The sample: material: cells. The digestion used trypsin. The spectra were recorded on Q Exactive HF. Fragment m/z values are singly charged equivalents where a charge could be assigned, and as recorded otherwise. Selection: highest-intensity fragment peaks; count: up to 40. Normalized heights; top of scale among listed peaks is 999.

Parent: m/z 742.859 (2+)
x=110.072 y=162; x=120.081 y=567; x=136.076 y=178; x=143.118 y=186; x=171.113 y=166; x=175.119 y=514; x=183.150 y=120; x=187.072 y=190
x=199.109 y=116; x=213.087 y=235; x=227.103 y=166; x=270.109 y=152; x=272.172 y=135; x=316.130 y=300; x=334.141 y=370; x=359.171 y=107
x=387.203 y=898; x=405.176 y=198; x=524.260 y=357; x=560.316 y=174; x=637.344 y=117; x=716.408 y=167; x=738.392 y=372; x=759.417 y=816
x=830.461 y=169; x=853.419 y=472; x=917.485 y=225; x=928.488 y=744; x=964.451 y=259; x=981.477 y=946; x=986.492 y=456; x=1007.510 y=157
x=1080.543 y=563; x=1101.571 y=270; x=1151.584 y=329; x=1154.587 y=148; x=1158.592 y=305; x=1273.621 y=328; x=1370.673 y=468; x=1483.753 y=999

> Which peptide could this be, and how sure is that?
* EGFAVQDTLHPDR 99%

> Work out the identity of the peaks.
110.07 Imm-H; 120.08 Imm-F; 143.12 internal-AV-CO; 171.11 internal-AV; 175.12 y1; 187.07 b2; 213.09 internal-PD; 316.13 b3-H2O; 334.14 b3; 387.20 y3; 405.18 b4; 524.26 y4; 637.34 y5; 738.39 y6; 853.42 y7; 964.45 y8-NH3; 981.48 y8; 1080.54 y9; 1151.58 y10

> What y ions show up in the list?
y1, y3, y4, y5, y6, y7, y8, y9 and y10.